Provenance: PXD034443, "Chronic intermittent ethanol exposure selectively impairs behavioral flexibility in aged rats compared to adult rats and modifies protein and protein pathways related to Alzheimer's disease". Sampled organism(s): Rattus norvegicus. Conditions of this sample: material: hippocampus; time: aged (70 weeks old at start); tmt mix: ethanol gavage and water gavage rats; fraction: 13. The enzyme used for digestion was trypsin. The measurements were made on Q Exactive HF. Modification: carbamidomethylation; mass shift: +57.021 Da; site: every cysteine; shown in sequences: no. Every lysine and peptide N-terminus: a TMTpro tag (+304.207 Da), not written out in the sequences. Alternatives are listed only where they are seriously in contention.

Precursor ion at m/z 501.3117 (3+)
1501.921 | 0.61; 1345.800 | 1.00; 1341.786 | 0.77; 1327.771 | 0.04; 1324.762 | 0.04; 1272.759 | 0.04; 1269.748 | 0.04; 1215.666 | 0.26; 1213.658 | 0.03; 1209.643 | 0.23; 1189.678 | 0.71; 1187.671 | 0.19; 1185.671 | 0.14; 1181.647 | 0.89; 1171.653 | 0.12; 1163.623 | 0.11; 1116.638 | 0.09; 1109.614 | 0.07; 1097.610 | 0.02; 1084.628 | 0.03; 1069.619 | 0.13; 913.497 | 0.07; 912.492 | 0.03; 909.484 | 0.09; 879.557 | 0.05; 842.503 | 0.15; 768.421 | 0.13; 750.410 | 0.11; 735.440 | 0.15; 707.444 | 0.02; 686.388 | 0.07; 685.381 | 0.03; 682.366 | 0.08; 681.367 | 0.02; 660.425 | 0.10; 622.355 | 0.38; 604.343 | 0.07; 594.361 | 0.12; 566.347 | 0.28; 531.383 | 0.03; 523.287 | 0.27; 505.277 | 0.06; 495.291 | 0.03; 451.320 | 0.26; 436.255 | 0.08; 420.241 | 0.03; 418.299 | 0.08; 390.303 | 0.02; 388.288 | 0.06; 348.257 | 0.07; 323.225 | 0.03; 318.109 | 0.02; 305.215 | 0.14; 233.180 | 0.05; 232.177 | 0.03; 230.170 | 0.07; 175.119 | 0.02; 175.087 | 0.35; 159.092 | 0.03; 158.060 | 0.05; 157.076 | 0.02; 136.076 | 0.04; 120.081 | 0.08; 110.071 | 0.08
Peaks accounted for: -
Proposed sequence: no confident match